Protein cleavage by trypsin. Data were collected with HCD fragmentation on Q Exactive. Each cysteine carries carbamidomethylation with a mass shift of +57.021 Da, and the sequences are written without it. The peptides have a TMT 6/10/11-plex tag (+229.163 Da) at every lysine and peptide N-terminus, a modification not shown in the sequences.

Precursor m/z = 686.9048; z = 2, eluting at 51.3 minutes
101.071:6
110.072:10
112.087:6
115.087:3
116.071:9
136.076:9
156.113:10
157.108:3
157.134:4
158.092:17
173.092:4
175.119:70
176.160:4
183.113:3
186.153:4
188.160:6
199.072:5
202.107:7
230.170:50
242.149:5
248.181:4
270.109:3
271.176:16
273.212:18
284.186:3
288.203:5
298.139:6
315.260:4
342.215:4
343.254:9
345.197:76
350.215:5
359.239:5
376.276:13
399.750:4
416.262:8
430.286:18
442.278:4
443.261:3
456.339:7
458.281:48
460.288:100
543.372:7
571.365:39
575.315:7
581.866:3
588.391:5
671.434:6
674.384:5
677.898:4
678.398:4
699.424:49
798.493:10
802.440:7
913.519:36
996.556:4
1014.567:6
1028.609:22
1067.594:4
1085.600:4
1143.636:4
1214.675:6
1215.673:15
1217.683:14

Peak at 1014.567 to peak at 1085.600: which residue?
The residue matching the gap of 71.033 is alanine (A), residue mass 71.037.

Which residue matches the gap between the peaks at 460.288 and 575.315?
For a gap of 115.027, the match is aspartate (D), with residue mass 115.027.

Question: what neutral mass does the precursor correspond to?
Neutral mass = 2 × (m/z − 1.00728) = 1371.795 Da.

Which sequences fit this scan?
* DLLQVDTALR (very high)

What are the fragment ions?
mz,ion
175.119,y1
288.203,y2
359.239,y3
460.288,y4
575.315,y5
674.384,y6
802.440,y7
1028.609,y9
345.197,b1
458.281,b2
571.365,b3
699.424,b4
798.493,b5
913.519,b6
1014.567,b7
1085.600,b8
157.108,y1-H2O
158.092,y1-NH3
271.176,y2-NH3
342.215,y3-NH3
442.278,y4-H2O
443.261,y4-NH3
996.556,b7-H2O
1067.594,b8-H2O
430.286,a2
543.372,a3
677.898,precursor-H2O^2
173.092,internal TA
242.149,internal LQ
101.071,immonium Q
112.087,immonium R-NH3
230.170,cleaved tag
678.398,precursor-H2O^2+i

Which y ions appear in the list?
y1, y2, y3, y4, y5, y6, y7 and y9.

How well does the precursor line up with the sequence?
The error is +1.9 ppm relative to the theoretical m/z of 686.9035.

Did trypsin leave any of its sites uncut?
No missed sites.